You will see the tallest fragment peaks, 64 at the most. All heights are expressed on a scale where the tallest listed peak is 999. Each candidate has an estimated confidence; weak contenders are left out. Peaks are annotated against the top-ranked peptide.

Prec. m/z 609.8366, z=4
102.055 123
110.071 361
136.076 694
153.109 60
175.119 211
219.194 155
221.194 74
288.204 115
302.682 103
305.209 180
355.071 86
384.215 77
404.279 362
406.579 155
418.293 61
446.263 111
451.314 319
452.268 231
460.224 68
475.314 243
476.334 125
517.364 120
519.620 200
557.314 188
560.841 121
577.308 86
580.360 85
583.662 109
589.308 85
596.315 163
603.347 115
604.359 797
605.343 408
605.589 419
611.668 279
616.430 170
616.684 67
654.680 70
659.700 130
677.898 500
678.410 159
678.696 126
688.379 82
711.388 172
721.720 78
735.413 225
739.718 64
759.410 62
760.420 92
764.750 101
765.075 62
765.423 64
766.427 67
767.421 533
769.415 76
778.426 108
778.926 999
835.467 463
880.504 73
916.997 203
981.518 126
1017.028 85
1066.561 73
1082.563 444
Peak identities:
immonium E: 102.055
immonium H: 110.071
immonium Y: 136.076
y1: 175.119
whole tag: 305.209
b1: 404.279
y7(3+): 406.579
y8(3+): 452.268
b2: 475.314
y10(3+): 519.620
y11(3+): 557.314
y6(2+): 560.841
b10(3+): 583.662
y4: 589.308
b3: 604.359
p-H2O(4+): 605.343
p-NH3(4+): 605.589
y12(3+): 611.668
b11(3+): 616.684
y13(3+): 654.680
b12(3+): 659.700
y8(2+): 677.898
y5: 688.379
b13(3+): 721.720
y9(2+): 735.413
b4: 767.421
y10(2+): 778.926
y11(2+): 835.467
b5: 880.504
y12(2+): 916.997
y13(2+): 981.518
y14(2+): 1017.028
b7: 1082.563
Candidate sequences:
1. (itraq8)-VAEYLSDHPK(itraq8)VEWVR, probability 0.90
Molecular formula: C98[13C]14H174N28[15N]2O30 | Cleavages seen: 14 of 14 | From protein: O-acetylhomoserine (PHATRDRAFT_50964, B7G117) | Organism: Phaeodactylum tricornutum | Neutral mass: 2435.317 Da

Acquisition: The biological source of the sample is Phaeodactylum tricornutum. Experimental condition: material: cells. Proteins were digested with trypsin. Acquisition instrument: LTQ Orbitrap Velos.